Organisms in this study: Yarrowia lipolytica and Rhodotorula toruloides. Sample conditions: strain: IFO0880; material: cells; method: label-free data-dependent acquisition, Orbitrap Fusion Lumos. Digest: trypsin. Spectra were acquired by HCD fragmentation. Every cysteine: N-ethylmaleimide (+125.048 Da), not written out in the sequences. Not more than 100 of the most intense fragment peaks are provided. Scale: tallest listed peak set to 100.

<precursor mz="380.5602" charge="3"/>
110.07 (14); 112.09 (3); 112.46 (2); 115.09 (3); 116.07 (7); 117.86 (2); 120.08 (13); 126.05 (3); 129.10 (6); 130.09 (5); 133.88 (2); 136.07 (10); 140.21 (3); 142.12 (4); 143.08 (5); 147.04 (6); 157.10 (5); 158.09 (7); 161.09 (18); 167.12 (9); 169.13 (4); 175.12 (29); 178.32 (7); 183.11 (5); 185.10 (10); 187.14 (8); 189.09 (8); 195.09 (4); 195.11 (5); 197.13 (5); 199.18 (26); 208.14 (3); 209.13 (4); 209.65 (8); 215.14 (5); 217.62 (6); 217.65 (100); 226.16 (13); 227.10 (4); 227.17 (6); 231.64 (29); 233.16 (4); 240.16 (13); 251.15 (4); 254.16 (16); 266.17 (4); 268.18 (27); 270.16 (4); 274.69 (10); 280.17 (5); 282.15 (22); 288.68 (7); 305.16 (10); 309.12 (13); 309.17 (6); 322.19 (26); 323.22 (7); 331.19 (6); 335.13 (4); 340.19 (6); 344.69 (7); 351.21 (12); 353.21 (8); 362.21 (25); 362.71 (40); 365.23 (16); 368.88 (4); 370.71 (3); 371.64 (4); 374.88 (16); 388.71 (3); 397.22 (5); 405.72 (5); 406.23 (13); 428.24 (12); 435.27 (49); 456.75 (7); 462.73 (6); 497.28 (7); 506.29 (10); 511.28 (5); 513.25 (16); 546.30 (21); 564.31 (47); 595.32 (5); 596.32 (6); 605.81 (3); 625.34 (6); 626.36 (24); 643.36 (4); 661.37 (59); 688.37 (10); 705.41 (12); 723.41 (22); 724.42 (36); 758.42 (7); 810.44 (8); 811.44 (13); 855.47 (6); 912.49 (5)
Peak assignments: {"175.12": "y1", "322.19": "y2", "435.27": "y3", "564.31": "y4", "661.37": "y5", "331.19": "y5++", "758.42": "y6", "855.47": "y7", "428.24": "y7++", "506.29": "y8++", "240.16": "b4++", "288.68": "b5++", "705.41": "b6", "353.21": "b6++", "158.09": "y1-NH3", "305.16": "y2-NH3", "546.30": "y4-H2O", "370.71": "y6-H2O++", "497.28": "y8-H2O++", "268.18": "b2-NH3", "365.23": "b3-NH3", "231.64": "b4-NH3++", "280.17": "b5-NH3++", "688.37": "b6-NH3", "344.69": "b6-NH3++", "374.88": "p-NH3+++", "340.19": "int. PEL", "351.21": "int. RPP", "112.09": "imm R-NH3", "120.08": "imm F"}
Match: KRPPPELFR
Confidence in the match: 99%
Modified residues: none
Molecular formula: C53H86N16O12
Calculated mass: 1138.6611 Da
Precursor mass error: -2.1 ppm
Explained intensity: 41%
Source protein: Proteophosphoglycan ppg4 (AAT19DRAFT_14366, A0A2T0ABF4)
Position in protein: 768-776
Species: Rhodotorula toruloides
Measured neutral mass: 1138.659 Da